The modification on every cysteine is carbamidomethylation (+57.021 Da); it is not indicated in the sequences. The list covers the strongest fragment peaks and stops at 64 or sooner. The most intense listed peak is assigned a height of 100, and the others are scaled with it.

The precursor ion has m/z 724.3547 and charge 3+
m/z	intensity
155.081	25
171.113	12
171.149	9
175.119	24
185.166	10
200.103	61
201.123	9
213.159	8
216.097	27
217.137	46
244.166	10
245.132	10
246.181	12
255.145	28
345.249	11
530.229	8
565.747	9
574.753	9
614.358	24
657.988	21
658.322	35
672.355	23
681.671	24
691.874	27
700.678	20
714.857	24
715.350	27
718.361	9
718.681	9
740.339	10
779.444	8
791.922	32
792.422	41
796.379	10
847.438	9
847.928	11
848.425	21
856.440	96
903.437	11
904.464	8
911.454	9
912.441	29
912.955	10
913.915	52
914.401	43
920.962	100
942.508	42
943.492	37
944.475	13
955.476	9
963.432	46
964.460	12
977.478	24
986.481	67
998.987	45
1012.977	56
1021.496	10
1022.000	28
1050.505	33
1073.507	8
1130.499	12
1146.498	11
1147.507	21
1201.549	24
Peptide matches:
- AGAMEEGREQAVYYRDVVK, near certain, 99%
Mods: none; Theoretical neutral mass: 2170.0477 Da; Precursor error: -2.5 ppm; Share of listed intensity explained: 55%; Backbone bonds with an ion: 13 of 18; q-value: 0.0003
Assigned peaks:
155.081	25	unknown
171.113	12	internal AV
171.149	9	unknown
175.119	24	unknown
185.166	10	unknown
200.103	61	b3
201.123	9	unknown
213.159	8	unknown
216.097	27	unknown
217.137	46	unknown
244.166	10	unknown
245.132	10	unknown
246.181	12	y2
255.145	28	unknown
345.249	11	y3
530.229	8	b10++
565.747	9	b11++
574.753	9	unknown
614.358	24	unknown
657.988	21	y16+++
658.322	35	y16+++ iso1
672.355	23	unknown
681.671	24	y17+++
691.874	27	unknown
700.678	20	y18+++
714.857	24	unknown
715.350	27	unknown
718.361	9	unknown
718.681	9	precursor-NH3+++
740.339	10	unknown
779.444	8	y6
791.922	32	y13++
792.422	41	y13++ iso1
796.379	10	unknown
847.438	9	y14-H2O++
847.928	11	y14-NH3++
848.425	21	y14-NH3++ iso1
856.440	96	y14++
903.437	11	unknown
904.464	8	unknown
911.454	9	unknown
912.441	29	y15-NH3++
912.955	10	unknown
913.915	52	b16++
914.401	43	unknown
920.962	100	y15++
942.508	42	y7
943.492	37	unknown
944.475	13	unknown
955.476	9	unknown
963.432	46	unknown
964.460	12	unknown
977.478	24	y16-H2O++
986.481	67	y16++
998.987	45	unknown
1012.977	56	b18++
1021.496	10	unknown
1022.000	28	y17++
1050.505	33	y18++
1073.507	8	unknown
1130.499	12	unknown
1146.498	11	unknown
1147.507	21	unknown
1201.549	24	unknown

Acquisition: Cleavage enzyme: trypsin.